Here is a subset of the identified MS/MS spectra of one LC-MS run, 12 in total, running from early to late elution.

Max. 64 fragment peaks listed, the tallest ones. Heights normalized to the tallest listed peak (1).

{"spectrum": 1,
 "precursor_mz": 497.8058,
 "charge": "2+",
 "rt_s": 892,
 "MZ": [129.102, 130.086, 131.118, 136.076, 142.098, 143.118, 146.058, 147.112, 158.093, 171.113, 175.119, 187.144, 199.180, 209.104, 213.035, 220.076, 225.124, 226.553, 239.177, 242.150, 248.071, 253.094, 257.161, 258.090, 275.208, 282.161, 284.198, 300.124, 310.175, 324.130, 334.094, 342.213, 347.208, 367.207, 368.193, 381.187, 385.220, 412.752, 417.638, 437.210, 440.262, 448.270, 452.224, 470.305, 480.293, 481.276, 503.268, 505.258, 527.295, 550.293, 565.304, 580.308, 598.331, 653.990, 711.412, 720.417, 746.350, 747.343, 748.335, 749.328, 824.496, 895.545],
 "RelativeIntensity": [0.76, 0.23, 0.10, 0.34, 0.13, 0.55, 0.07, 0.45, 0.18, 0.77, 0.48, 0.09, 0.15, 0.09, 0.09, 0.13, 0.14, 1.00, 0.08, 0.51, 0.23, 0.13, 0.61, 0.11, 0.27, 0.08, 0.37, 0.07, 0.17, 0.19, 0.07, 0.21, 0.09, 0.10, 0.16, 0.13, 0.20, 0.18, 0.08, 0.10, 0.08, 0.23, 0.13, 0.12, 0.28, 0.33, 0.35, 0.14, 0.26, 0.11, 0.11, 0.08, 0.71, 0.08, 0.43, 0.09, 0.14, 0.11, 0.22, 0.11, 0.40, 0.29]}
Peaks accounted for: y1 +K = 147.112, y2 +K = 275.208, y4 +HD = 527.295, y5 +A = 598.331, y6 +I = 711.412, y7 +L = 824.496, y7 2+ = 412.752, y8 +A = 895.545, y8 2+ = 448.270, b2 +VA = 171.113, b3 +L = 284.198, y1-H2O = 129.102, y1-NH3 = 130.086, y6-H2O 2+ = 347.208, a2 = 143.118, internal-AHD = 324.130, internal-HDK = 381.187, internal-AHDK = 452.224
Candidate: VALIAHDKK
Conf.: almost certain, 99%
Chemical formula: C45H79N13O12
Residues whose order the peaks leave open: H6-D7

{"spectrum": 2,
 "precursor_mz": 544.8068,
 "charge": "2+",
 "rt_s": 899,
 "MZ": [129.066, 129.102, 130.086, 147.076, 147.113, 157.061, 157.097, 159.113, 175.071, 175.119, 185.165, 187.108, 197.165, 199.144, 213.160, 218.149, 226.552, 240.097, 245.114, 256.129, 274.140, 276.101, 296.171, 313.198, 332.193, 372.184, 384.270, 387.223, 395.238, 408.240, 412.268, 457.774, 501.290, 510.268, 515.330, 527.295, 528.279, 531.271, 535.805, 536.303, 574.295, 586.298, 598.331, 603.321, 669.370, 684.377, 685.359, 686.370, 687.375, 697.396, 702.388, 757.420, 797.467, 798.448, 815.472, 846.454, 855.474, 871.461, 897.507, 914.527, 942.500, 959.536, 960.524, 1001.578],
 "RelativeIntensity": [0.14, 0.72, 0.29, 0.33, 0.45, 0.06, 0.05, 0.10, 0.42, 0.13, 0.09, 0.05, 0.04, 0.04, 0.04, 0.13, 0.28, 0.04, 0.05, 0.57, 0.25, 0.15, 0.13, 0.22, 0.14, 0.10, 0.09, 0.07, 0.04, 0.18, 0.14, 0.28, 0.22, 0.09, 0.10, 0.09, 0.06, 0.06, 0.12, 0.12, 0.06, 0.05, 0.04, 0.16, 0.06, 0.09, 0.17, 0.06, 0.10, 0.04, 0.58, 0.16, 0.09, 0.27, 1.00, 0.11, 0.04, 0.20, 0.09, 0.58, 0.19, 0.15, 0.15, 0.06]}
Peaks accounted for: y1 +K = 147.113, y2 +A = 218.149, y3 +N = 332.193, y5 +RD = 603.321, y6 +V = 702.388, y7 +I = 815.472, y7 2+ = 408.240, y8 2+ +V = 457.774, y9 +S = 1001.578, y9 2+ = 501.290, b2 +SS = 175.071, b3 +V = 274.140, b4 +I = 387.223, b7 +VRD = 757.420, b8 +N = 871.461, b9 +A = 942.500, y1-H2O = 129.102, y1-NH3 = 130.086, y5-NH3 = 586.298, y6-H2O = 684.377, y6-NH3 = 685.359, y7-H2O = 797.467, y7-NH3 = 798.448, y8-NH3 = 897.507, b2-H2O = 157.061, b3-H2O = 256.129, a2 = 147.076, precursor-H2O 2+ = 535.805, internal-SV-CO = 159.113, internal-VI-CO = 185.165, internal-SV = 187.108, internal-VI = 213.160, precursor-H2O 2+ M+1 = 536.303
Candidate: SSVIVRDNAK
Conf.: almost certain, 99%
Chemical formula: C45H81N15O16
Residues whose order the peaks leave open: R6-D7

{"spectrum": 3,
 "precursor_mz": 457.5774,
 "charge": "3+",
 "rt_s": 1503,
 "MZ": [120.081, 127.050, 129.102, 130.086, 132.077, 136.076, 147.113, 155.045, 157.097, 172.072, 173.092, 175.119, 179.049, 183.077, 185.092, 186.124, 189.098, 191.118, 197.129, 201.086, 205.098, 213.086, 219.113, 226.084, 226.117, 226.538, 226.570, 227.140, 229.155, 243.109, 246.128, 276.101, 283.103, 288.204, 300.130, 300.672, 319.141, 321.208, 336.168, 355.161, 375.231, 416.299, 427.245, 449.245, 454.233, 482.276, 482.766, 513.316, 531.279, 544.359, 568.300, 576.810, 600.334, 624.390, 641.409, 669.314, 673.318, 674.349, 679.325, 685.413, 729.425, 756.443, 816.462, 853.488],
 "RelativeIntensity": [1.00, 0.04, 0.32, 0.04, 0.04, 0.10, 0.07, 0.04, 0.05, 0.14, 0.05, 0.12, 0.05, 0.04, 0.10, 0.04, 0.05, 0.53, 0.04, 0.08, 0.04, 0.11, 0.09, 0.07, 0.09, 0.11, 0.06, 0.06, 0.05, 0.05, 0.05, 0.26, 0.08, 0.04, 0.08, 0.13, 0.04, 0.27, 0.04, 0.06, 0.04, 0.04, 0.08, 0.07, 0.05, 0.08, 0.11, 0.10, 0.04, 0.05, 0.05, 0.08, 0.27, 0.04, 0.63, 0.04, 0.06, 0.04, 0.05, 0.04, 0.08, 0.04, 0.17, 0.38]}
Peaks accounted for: y1 +K = 147.113, y3 +LR = 416.299, y4 +Q = 544.359, y5 +P = 641.409, y5 2+ = 321.208, y6 +D = 756.443, y7 +P = 853.488, y7 2+ = 427.245, y10 2+ +GNQ = 576.810, b2 +AF = 219.113, y1-H2O = 129.102, y1-NH3 = 130.086, y8-H2O 2+ = 482.276, y8-NH3 2+ = 482.766, y10-NH3 2+ = 568.300, a2 = 191.118, internal-GN = 172.072, internal-PD-CO = 185.092, internal-FG = 205.098, internal-PD = 213.086, internal-QP = 226.117, internal-NQ = 243.109, internal-GNQ = 300.130, internal-FGN = 319.141, internal-DPQL = 454.233, immonium F = 120.081
Candidate: AFGNQPDPQLRK
Conf.: almost certain, 99%
Chemical formula: C60H95N19O18
Residues whose order the peaks leave open: A1-F2, G3-Q5, L10-R11

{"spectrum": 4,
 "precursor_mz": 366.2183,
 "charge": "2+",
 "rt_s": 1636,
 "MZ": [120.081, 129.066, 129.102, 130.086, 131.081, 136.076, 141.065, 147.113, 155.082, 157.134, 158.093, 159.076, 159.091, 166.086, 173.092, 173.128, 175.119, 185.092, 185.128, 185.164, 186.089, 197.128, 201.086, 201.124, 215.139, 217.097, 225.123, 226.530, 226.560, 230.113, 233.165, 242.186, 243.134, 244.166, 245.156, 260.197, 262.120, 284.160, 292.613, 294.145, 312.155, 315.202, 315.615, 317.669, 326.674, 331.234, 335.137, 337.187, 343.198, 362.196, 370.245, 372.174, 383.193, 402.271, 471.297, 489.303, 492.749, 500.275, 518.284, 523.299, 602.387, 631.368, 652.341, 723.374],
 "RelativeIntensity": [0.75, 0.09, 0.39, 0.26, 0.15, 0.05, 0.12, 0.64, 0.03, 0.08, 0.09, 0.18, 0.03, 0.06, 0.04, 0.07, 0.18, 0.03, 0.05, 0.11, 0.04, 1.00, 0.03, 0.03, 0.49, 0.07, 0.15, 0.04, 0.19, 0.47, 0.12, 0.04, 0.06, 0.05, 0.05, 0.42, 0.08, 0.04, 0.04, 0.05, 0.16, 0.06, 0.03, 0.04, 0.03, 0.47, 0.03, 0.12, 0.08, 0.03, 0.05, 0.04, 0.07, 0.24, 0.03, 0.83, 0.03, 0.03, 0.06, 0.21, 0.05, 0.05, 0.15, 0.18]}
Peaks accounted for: y1 +K = 147.113, y2 +L = 260.197, y3 +A = 331.234, y4 +A = 402.271, y5 +S = 489.303, y5 2+ = 245.156, y6 +L = 602.387, b2 +EL = 243.134, y1-H2O = 129.102, y1-NH3 = 130.086, y2-H2O = 242.186, y5-H2O = 471.297, b2-H2O = 225.123, b3-H2O = 312.155, b4-H2O = 383.193, a2 = 215.139, internal-SAA = 230.113, internal-LSAA = 343.198
Candidate: ELSAALK
Conf.: almost certain, 99%
Chemical formula: C32H58N8O11
Residues whose order the peaks leave open: none

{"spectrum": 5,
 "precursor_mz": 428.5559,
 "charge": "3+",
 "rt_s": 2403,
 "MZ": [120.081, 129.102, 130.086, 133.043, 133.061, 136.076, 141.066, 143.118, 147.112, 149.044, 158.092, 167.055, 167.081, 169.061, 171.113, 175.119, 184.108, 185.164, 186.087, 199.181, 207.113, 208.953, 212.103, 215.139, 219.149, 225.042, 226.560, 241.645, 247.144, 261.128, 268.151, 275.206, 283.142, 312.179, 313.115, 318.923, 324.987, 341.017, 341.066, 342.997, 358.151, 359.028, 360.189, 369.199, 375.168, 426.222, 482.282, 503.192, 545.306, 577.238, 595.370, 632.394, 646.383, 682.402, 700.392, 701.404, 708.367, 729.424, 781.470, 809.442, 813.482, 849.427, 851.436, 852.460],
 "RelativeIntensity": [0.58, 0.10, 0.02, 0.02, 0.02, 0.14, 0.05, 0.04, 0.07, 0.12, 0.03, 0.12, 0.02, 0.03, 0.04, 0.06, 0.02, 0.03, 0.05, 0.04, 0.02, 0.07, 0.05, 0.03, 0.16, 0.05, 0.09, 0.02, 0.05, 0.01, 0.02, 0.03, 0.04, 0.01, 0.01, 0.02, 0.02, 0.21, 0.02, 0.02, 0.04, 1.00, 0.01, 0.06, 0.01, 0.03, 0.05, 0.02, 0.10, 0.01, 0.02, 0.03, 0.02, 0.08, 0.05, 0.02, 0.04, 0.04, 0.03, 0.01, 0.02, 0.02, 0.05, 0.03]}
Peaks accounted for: y1 +R = 175.119, y2 +H = 312.179, y3 +G = 369.199, y4 +I = 482.282, y4 2+ = 241.645, y5 +I = 595.370, y6 +S = 682.402, y7 +V = 781.470, b5 = 503.192, y1-NH3 = 158.092, a2 = 129.102, immonium C(cam) = 133.043
Candidate: VGDC[Carbamidomethyl]AVSIIGHR
Conf.: highly likely, 90%
Chemical formula: C53H90N18O17S
Residues whose order the peaks leave open: V1-A5

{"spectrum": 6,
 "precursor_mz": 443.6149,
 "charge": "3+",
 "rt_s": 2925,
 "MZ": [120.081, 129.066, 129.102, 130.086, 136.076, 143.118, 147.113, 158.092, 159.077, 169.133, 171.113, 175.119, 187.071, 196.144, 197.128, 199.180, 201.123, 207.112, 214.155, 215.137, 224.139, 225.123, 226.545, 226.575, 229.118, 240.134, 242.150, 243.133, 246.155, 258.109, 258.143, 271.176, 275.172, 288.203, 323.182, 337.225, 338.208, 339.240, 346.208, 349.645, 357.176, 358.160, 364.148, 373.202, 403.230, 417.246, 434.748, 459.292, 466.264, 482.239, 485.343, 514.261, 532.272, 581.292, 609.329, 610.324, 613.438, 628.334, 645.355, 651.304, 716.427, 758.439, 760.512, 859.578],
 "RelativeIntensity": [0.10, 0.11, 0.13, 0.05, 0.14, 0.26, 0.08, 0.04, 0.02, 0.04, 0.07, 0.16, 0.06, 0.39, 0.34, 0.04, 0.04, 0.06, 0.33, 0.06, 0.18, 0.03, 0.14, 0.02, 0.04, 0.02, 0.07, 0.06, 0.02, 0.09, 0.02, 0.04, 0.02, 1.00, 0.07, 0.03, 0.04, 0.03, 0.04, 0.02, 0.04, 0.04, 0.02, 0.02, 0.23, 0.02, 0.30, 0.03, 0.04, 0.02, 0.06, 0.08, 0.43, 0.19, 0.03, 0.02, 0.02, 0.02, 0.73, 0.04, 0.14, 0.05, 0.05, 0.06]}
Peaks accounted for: y1 +K = 147.113, y4 +PLK = 485.343, y5 +K = 613.438, y6 +F = 760.512, y7 +V = 859.578, b2 +ID = 229.118, y1-H2O = 129.102, y1-NH3 = 130.086, a2 = 201.123, immonium F = 120.081
Candidate: IDAAVVFKPLKK
Conf.: highly likely, 90%
Chemical formula: C64H109N15O15
Residues whose order the peaks leave open: I1-D2, A3-V5, P9-K11

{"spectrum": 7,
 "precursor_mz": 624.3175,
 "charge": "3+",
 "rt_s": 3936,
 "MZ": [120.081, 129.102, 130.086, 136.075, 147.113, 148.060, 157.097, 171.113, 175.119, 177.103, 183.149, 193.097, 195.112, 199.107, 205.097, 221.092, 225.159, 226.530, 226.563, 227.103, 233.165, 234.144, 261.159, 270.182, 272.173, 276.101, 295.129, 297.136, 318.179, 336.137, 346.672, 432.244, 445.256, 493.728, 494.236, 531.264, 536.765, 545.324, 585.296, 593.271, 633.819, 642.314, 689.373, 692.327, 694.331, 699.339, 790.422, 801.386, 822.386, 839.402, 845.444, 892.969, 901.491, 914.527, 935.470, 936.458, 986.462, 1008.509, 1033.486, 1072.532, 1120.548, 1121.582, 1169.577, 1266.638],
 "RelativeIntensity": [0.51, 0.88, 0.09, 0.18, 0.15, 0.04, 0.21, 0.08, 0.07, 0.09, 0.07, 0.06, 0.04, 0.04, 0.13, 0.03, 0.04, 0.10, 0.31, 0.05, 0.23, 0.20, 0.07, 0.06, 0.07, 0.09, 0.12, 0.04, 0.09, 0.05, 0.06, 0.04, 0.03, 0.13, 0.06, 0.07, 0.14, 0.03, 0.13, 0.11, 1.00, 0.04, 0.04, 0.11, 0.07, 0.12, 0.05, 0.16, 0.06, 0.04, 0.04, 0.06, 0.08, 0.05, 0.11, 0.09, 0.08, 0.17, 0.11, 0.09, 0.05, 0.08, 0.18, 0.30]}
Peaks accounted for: y1 +K = 147.113, y2 +S = 234.144, y5 +TEE = 593.271, y6 +T = 694.331, y7 +Q = 822.386, y8 +L = 935.470, y9 +H = 1072.532, y9 2+ = 536.765, y10 +P = 1169.577, y10 2+ = 585.296, y11 +P = 1266.638, y11 2+ = 633.819, y12 2+ +M = 699.339, y14 2+ +GF = 801.386, b2 +GV = 157.097, b3 +I = 270.182, y1-NH3 = 130.086, a2 = 129.102, internal-IG = 171.113, internal-GF-CO = 177.103, internal-PP = 195.112, internal-GF = 205.097, internal-IGF = 318.179, internal-GFM = 336.137, internal-PPHL = 445.256, immonium F = 120.081
Candidate: GVIGFMPPHLQTTEESK
Conf.: almost certain, 99%
Chemical formula: C83H131N21O26S
Residues whose order the peaks leave open: G1-V2, G4-F5, T13-E15

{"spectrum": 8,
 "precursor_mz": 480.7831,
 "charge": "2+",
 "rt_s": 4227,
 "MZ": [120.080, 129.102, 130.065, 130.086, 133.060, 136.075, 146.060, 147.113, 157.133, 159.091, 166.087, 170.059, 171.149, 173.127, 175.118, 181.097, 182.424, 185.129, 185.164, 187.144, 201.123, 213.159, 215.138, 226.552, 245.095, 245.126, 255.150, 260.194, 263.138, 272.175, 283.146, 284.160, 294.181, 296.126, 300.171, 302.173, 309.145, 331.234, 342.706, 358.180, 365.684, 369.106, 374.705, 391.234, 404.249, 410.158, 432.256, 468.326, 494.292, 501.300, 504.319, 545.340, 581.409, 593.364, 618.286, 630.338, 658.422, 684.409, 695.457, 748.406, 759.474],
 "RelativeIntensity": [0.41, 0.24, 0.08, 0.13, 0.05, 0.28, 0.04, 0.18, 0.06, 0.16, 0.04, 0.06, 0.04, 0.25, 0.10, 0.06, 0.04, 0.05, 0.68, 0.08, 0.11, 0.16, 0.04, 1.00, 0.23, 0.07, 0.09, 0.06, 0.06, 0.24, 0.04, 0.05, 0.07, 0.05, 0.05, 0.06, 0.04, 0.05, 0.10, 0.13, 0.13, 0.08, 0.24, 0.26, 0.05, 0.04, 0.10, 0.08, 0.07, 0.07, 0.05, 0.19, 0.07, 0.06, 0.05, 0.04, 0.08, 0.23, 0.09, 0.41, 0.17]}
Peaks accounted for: y1 +K = 147.113, y2 +F = 294.181, y3 +P = 391.234, y4 +L = 504.319, y6 +PM[Oxidation] = 748.406, y6 2+ = 374.705, b2 +VI = 213.159, y1-H2O = 129.102, y1-NH3 = 130.086, y6-CH4SO = 684.409, y6-CH4SO 2+ = 342.706, a2 = 185.164, internal-IPM[Oxidation] = 358.180, immonium F = 120.080
Candidate: VIPM[Oxidation]LPFK
Conf.: almost certain, 98%
Chemical formula: C47H77N9O10S
Residues whose order the peaks leave open: V1-I2, P3-M4

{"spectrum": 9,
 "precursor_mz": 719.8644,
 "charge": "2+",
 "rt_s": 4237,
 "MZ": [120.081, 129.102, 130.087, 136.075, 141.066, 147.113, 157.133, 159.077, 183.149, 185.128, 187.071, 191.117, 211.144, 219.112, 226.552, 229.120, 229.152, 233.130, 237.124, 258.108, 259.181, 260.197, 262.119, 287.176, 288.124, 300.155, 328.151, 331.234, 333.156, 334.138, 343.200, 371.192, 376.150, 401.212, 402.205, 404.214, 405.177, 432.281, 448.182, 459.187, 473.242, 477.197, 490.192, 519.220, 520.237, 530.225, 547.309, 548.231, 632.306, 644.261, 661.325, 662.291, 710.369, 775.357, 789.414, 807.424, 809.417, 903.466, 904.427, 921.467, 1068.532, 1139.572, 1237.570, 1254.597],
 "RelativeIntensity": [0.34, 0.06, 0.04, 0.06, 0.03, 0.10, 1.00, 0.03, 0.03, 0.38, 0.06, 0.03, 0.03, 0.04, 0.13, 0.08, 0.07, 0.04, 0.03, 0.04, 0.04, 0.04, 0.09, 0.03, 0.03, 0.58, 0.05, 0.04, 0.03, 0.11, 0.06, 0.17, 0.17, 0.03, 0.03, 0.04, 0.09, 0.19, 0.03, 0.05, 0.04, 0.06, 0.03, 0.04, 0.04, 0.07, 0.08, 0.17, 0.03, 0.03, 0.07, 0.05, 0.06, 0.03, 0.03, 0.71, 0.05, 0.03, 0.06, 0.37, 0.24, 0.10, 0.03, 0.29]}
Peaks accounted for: y1 +K = 147.113, y2 +I = 260.197, y3 +A = 331.234, y4 +T = 432.281, y5 +D = 547.309, y6 +Y = 710.369, y7 +P = 807.424, y7 2+ = 404.214, y8 +N = 921.467, y9 +F = 1068.532, y10 +A = 1139.572, y11 +D = 1254.597, b2 +AI = 185.128, b3 +D = 300.155, b4 +A = 371.192, b6 +FN = 632.306, y1-H2O = 129.102, y1-NH3 = 130.087, y7-H2O = 789.414, y11-NH3 = 1237.570, a2 = 157.133, a4 = 343.200, internal-DA-CO = 159.077, internal-DA = 187.071, internal-AF-CO = 191.117, internal-AF = 219.112, internal-ID = 229.120, internal-FN = 262.119, internal-AFN = 333.156, internal-DAF = 334.138, internal-PYD = 376.150, internal-DAFN = 448.182, internal-PYDT = 477.197, internal-NPYD = 490.192, internal-PYDTA = 548.231, immonium F = 120.081, immonium Y = 136.075
Candidate: AIDAFNPYDTAIK
Conf.: almost certain, 99%
Chemical formula: C66H99N15O21
Residues whose order the peaks leave open: A1-I2

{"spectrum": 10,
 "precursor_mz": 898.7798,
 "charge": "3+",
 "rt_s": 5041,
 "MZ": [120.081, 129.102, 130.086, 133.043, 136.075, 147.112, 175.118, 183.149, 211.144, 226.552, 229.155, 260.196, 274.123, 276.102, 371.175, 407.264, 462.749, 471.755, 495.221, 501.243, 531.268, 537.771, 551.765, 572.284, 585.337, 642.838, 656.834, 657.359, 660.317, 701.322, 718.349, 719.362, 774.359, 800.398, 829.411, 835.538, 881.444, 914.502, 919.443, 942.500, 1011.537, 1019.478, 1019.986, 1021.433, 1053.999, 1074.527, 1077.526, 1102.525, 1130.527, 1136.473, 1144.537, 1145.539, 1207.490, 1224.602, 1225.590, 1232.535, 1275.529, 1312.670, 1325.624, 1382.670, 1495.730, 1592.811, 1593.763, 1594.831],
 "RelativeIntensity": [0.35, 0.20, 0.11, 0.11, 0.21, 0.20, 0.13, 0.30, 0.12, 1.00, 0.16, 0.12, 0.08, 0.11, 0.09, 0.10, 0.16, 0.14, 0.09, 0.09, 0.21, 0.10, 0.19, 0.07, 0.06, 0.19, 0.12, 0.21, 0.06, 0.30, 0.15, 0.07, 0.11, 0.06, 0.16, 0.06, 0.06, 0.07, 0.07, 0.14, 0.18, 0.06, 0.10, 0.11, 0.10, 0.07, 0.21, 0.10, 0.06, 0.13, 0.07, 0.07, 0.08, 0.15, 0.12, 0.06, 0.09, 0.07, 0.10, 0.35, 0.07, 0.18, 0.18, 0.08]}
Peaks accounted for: y1 +K = 147.112, y2 +I = 260.196, y3 +F = 407.264, y5 +SY = 657.359, y7 +FD = 919.443, y9 +GT = 1077.526, y10 +F = 1224.602, y11 +T = 1325.624, y12 +G = 1382.670, y13 +I = 1495.730, y14 +P = 1592.811, b4 = 501.243, b5 +A = 572.284, b6 +E = 701.322, b7 +K = 829.411, b8 +L = 942.500, b8 2+ = 471.755, b9 +C[Carbamidomethyl] = 1102.525, b9 2+ = 551.765, b11 +PI = 1312.670, b11 2+ = 656.834, b18 2+ = 1019.478, b20 2+ +SY = 1144.537, y1-H2O = 129.102, y1-NH3 = 130.086, b8-H2O 2+ = 462.749, b14-H2O 2+ = 800.398, b19-H2O 2+ = 1053.999, a8 = 914.502, a9 = 1074.527, internal-PI-CO = 183.149, internal-PI = 211.144, internal-LC[Carbamidomethyl] = 274.123, internal-LC[Carbamidomethyl]P = 371.175, immonium F = 120.081, immonium C(cam) = 133.043, immonium Y = 136.075, b18 2+ M+1 = 1019.986
Candidate: SRQEAEKLC[Carbamidomethyl]PIGTFGTFDSYFIK
Conf.: almost certain, 99%
Chemical formula: C122H184N30O37S
Residues whose order the peaks leave open: S1-E4, G15-T16, F17-D18, S19-Y20

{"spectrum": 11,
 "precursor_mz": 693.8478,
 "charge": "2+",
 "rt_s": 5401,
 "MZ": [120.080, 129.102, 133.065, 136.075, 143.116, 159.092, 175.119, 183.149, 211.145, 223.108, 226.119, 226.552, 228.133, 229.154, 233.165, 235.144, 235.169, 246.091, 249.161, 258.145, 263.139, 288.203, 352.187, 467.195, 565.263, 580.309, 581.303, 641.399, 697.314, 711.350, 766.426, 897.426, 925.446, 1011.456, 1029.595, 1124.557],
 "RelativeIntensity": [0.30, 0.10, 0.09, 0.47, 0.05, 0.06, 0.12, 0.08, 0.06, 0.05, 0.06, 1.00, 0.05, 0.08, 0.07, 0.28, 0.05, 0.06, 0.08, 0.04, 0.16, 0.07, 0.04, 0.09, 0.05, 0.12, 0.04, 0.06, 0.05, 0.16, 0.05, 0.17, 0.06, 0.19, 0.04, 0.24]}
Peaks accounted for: y1 +R = 175.119, y2 +I = 288.203, y4 +YE = 580.309, y5 +M = 711.350, y6 +W = 897.426, y8 +LN = 1124.557, b2 +VY = 263.139, a2 = 235.144, internal-LN = 228.133, immonium Y = 136.075, immonium W = 159.092
Candidate: VYLNWMYEIR
Conf.: almost certain, 99%
Chemical formula: C66H95N15O16S
Residues whose order the peaks leave open: V1-Y2, L3-N4, Y7-E8

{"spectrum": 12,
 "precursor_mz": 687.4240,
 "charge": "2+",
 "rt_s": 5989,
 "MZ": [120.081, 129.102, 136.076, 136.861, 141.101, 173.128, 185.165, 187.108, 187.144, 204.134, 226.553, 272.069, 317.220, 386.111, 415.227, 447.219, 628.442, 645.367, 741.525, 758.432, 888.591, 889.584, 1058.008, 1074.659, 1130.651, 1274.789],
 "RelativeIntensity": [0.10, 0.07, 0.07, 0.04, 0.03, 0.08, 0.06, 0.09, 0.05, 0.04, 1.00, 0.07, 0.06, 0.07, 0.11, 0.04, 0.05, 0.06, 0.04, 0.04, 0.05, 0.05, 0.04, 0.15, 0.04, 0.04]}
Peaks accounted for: y2 +GK = 204.134, y3 +L = 317.220, y6 +VVL = 628.442, y7 +L = 741.525, y8 +F = 888.591, y10 +GE = 1074.659, y12 +SI = 1274.789, b2 +VS = 187.108, y1-H2O = 129.102, immonium F = 120.081
Candidate: VSIGEFLVVLLGK
Conf.: almost certain, 99%
Chemical formula: C66H112N14O17
Residues whose order the peaks leave open: G4-E5, V8-L10, G12-K13

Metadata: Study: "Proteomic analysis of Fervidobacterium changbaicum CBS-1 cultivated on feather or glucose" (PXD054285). The biological material was derived from Fervidobacterium changbaicum. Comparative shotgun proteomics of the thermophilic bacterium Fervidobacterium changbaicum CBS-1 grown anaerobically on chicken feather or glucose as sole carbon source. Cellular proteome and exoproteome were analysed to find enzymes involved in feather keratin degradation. Bead-beating protein extraction, short SDS-PAGE migration, single band excision, cysteine alkylation, trypsin digestion; Exploris 480 data-dependent acquisition, label-free spectral counting. Digestion protease: trypsin. Instrument of acquisition: Orbitrap Exploris 480.